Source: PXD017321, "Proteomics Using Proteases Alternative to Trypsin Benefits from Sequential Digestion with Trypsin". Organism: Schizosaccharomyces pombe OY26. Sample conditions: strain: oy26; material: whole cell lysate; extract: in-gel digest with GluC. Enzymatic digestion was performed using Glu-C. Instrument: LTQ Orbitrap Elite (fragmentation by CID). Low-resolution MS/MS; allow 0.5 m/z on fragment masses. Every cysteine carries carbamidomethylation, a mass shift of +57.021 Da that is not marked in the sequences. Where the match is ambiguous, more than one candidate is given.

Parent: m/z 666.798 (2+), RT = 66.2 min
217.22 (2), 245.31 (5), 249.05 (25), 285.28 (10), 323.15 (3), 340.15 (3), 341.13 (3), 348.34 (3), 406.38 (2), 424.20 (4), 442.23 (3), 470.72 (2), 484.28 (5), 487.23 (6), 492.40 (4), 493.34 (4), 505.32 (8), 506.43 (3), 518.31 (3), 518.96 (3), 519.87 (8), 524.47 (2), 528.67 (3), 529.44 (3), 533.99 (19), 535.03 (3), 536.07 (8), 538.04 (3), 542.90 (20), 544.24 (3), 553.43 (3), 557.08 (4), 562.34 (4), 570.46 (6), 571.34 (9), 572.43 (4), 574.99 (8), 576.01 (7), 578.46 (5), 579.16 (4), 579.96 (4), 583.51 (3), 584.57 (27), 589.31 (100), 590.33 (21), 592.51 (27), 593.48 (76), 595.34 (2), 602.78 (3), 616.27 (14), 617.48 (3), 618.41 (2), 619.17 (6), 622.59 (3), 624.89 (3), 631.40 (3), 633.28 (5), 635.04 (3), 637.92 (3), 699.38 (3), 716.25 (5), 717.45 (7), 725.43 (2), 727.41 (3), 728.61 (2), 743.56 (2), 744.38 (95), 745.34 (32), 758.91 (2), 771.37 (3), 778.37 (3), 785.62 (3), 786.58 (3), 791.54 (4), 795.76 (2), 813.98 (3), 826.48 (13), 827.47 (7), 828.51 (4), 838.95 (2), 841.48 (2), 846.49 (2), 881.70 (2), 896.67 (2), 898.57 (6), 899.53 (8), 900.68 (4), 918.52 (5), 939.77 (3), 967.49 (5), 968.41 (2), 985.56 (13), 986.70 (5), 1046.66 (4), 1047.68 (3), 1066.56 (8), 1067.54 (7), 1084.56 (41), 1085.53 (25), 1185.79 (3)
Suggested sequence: AMHFEQPGSVTE - secure, 99%
Modified residues: none | Chemical formula: C57H85N15O20S | Calculated mass: 1331.5816 Da | Intensity explained: 59% | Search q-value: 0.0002 | Protein match: Uncharacterized protein C713.09 (SPBC713.09, Q9C1W6) | Precursor neutral mass: 1331.581 Da | Residues whose order the peaks leave open: A1-H3, G8-S9
Identified fragments:
- 249.05: y2
- 340.15: b3
- 348.34: y3
- 487.23: b4
- 492.40: y5
- 542.90: b10++
- 571.34: y6-H2O
- 572.43: y6-H2O 13C
- 589.31: y6
- 590.33: y6 13C
- 593.48: b11++
- 616.27: b5
- 699.38: y7-H2O
- 717.45: y7
- 727.41: b6-NH3
- 744.38: b6
- 745.34: b6 13C
- 841.48: b7
- 846.49: y8
- 967.49: b9-H2O
- 985.56: b9
- 986.70: b9 13C
- 1066.56: b10-H2O
- 1084.56: b10
- 1085.53: b10 13C